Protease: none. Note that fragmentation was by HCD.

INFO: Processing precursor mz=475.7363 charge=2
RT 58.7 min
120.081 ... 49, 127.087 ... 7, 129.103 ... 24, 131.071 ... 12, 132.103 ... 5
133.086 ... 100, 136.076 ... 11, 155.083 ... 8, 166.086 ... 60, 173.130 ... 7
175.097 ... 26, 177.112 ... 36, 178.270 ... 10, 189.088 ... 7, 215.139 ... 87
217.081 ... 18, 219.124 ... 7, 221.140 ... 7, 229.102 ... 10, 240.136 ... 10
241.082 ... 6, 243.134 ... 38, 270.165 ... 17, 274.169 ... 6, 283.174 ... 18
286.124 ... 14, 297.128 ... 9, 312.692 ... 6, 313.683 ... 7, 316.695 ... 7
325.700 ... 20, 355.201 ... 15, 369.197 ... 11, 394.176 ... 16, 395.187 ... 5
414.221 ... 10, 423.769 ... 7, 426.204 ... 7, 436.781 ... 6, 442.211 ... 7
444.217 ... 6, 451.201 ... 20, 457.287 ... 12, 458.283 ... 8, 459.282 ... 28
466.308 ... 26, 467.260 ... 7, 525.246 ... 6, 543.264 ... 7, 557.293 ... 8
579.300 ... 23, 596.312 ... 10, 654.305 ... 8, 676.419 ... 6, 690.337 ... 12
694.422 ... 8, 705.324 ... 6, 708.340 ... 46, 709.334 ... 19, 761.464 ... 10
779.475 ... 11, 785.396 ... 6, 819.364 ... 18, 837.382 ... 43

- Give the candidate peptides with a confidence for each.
  LEEKGPMF
Confidence: 99%

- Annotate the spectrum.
  215.139 a2; 166.086 y1; 120.081 immonium F; 708.340 y6; 837.382 y7; 243.134 b2; 579.300 y5; 451.201 y4; 819.364 y7-H2O; 283.174 KGP internal; 394.176 y3; 286.124 GPM internal; 229.102 PM internal; 414.221 KGPM internal; 297.128 y2; 155.083 GP internal; 557.293 b5; 127.087 GP-CO internal

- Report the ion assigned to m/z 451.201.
  The ion observed at m/z 451.201 is y4. It represents the last 4 residues (GPMF), charge 1+.

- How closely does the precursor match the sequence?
  Calc. m/z 475.7362, error +0.2 ppm.

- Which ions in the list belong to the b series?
  b2 and b5.

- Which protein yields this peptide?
  Serglycin (SRGN, P10124), residues 50 to 57.